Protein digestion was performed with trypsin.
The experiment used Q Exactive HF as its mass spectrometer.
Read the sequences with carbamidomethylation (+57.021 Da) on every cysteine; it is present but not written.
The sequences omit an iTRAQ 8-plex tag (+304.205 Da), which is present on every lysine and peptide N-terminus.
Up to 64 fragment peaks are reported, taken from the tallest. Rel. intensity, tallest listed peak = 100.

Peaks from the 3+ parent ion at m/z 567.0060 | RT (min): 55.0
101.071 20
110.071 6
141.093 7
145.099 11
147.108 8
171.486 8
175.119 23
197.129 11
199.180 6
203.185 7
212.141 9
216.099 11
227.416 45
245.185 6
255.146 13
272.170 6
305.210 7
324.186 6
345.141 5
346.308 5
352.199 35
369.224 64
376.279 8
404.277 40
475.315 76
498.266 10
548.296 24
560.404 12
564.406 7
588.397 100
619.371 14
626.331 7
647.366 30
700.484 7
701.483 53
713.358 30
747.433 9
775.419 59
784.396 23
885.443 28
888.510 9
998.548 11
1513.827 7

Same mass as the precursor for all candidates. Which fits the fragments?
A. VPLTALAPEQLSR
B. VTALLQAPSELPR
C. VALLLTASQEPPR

Candidate C, VALLLTASQEPPR. The matched b and y ions number 2 for A, 3 for B and 12 for C.

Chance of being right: 99%
Marked peaks:
| m/z | ion |
|---|---|
| 101.071 | immonium Q |
| 175.119 | y1 |
| 216.099 | int SQ |
| 255.146 | y2-NH3 |
| 272.170 | y2 |
| 305.210 | cleaved tag |
| 345.141 | int SQE |
| 352.199 | y3-NH3 |
| 369.224 | y3 |
| 376.279 | a1 |
| 404.277 | b1 |
| 475.315 | b2 |
| 498.266 | y4 |
| 560.404 | a3 |
| 588.397 | b3 |
| 626.331 | y5 |
| 701.483 | b4 |
| 713.358 | y6 |
| 784.396 | y7 |
| 885.443 | y8 |